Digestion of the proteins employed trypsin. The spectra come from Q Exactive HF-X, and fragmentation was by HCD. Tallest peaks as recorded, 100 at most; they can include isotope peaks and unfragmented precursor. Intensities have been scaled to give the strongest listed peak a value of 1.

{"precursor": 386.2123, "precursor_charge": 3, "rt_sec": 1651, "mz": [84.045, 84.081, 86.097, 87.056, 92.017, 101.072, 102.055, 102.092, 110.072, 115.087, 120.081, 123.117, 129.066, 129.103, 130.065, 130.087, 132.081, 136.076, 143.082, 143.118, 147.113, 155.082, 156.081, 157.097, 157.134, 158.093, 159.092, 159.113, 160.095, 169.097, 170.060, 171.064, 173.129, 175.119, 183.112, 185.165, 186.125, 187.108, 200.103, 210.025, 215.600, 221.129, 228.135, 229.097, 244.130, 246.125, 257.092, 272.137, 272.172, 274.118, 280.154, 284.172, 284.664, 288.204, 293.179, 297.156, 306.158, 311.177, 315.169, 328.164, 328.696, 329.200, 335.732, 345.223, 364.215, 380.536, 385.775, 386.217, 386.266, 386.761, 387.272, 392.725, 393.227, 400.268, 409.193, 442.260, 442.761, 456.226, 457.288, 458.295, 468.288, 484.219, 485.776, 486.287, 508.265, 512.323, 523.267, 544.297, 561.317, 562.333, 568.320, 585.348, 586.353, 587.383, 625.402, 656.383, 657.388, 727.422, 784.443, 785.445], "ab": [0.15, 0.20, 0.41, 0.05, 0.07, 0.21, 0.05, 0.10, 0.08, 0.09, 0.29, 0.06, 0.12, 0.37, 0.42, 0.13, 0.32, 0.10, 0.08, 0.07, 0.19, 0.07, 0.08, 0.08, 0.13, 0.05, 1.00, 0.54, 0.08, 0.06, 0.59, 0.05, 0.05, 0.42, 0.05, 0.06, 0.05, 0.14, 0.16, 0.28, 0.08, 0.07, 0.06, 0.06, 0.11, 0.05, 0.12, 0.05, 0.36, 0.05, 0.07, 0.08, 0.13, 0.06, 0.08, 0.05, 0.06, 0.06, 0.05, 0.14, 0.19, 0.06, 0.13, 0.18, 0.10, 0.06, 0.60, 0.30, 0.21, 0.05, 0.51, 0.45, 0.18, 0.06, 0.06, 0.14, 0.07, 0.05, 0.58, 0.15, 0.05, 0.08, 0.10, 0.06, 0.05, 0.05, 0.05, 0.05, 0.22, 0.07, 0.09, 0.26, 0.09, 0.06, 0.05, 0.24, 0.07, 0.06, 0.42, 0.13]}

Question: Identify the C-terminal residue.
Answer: R, that is, arginine.

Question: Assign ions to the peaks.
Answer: 84.045 = Q-NH3 immonium; 84.081 = K-NH3 immonium; 101.072 = Q immonium; 158.093 = y1-NH3; 159.092 = W immonium; 160.095 = W immonium 13C; 175.119 = y1; 200.103 = GAA internal; 228.135 = VGA internal; 244.130 = SVG internal; 246.125 = a2; 272.172 = y2; 274.118 = b2; 284.664 = y5-NH3²⁺; 293.179 = y5²⁺; 315.169 = SVGA internal; 328.164 = GAAQ internal; 328.696 = y6²⁺; 329.200 = y6²⁺ 13C; 364.215 = y7²⁺; 380.536 = precursor-NH3³⁺; 392.725 = y8²⁺; 393.227 = y8²⁺ 13C; 400.268 = y3; 442.260 = y9²⁺; 442.761 = y9²⁺ 13C; 457.288 = y4; 458.295 = y4 13C; 485.776 = y10²⁺; 568.320 = y5-NH3; 585.348 = y5; 586.353 = y5 13C; 656.383 = y6; 657.388 = y6 13C; 727.422 = y7; 784.443 = y8; 785.445 = y8 13C

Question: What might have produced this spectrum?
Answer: WSVGAAQGKPR (99%)

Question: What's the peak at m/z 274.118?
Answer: That's b2 at m/z 274.118, in other words the first 2 residues (WS), charge 1+.

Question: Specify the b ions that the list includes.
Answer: b2.

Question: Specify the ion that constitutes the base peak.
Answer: For m/z 159.092, the assignment is W immonium: the immonium ion of tryptophan.

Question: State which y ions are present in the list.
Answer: y1, y2, y3, y4, y5, y6, y7, y8, y9 and y10.